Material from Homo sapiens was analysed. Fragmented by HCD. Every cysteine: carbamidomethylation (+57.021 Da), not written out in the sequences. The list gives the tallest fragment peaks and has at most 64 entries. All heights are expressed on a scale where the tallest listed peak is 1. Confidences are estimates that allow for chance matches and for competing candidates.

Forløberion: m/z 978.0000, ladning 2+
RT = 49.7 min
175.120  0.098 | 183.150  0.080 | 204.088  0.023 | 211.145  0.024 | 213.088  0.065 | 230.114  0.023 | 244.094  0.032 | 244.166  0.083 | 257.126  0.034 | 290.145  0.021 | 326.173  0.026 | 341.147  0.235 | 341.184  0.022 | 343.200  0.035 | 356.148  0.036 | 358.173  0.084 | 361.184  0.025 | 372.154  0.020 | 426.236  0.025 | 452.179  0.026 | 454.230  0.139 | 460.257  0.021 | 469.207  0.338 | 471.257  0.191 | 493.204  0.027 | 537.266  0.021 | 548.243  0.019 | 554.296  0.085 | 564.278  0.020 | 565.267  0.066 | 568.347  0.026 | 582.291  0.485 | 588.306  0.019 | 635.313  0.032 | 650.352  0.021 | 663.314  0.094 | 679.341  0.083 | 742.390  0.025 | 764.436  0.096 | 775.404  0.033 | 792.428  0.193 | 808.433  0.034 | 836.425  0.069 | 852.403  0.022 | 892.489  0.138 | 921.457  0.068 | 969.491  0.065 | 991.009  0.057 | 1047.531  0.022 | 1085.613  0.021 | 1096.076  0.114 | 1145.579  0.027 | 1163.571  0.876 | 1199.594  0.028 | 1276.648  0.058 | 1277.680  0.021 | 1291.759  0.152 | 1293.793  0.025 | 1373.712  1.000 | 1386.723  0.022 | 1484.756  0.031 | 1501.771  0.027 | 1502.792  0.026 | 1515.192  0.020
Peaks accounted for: [(175.120, "y1 +R"), (290.145, "y2 +D"), (361.184, "y3 +A"), (460.257, "y4 +V"), (588.306, "y5 +Q"), (836.425, "y7 +TF"), (1163.571, "y10 +PTE"), (1276.648, "y11 +I"), (1373.712, "y12 +P"), (1501.771, "y13 +Q"), (921.457, "y16++ +PDQ"), (211.145, "b2 +LP"), (326.173, "b3 +D"), (454.230, "b4 +Q"), (582.291, "b5 +Q"), (679.341, "b6 +P"), (792.428, "b7 +I"), (1484.756, "y13-NH3"), (742.390, "y13-H2O++"), (564.278, "b5-H2O"), (565.267, "b5-NH3"), (775.404, "b7-NH3"), (183.150, "a2"), (426.236, "a4"), (554.296, "a5"), (764.436, "a7"), (969.491, "p-NH3++"), (213.088, "PD internal"), (244.094, "DQ internal"), (257.126, "QQ internal"), (341.147, "PDQ internal"), (372.154, "DQQ internal"), (469.207, "PDQQ internal")]
Peptide call: LPDQQPIPTETFQVADR (99%)
PTMs: none; Elemental formula: C86H135N23O29; Calculated monoisotopic mass: 1953.9796 Da; Precursor error: +3.0 ppm; Matched intensity: 75%; Cleavages seen: 13 of 16; Protein's organism: Homo sapiens